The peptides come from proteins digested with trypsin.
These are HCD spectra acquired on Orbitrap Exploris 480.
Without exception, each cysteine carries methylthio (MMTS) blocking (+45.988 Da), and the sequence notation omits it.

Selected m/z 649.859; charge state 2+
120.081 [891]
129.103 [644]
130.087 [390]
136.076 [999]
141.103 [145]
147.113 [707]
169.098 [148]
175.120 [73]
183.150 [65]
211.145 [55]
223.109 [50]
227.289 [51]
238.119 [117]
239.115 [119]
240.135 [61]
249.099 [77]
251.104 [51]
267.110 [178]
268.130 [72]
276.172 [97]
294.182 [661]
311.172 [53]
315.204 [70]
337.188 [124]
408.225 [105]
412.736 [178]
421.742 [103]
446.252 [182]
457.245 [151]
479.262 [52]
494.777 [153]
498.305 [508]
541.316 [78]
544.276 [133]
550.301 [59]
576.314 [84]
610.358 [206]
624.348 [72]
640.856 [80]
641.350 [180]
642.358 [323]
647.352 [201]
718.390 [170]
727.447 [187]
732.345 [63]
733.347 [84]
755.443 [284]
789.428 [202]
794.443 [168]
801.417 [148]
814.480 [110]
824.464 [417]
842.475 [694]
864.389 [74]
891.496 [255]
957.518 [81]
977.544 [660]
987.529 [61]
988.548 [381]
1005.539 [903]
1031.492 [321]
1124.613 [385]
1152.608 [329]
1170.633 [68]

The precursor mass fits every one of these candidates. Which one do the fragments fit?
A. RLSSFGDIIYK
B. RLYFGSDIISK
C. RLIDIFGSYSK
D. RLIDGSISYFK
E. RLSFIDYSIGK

Answer: D (RLIDGSISYFK).

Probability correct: 0.99
Labelled peaks: 136.076 = immonium Y, 1005.539 = b9, 120.081 = immonium F, 147.113 = y1, 842.475 = b8, 294.182 = y2, 977.544 = a9, 129.103 = y1-H2O, 498.305 = b4, 824.464 = b8-H2O, 130.087 = y1-NH3, 1124.613 = a10, 1152.608 = b10, 642.358 = b6, 755.443 = b7, 727.447 = a7, 641.350 = p-NH3++, 412.736 = b8-H2O++, 457.245 = y3, 801.417 = y7, 544.276 = y4, 814.480 = a8, 421.742 = b8++, 276.172 = y2-H2O, 640.856 = p-H2O++, 624.348 = b6-H2O, 987.529 = b9-H2O, 251.104 = int(SY), 223.109 = int(SY-CO)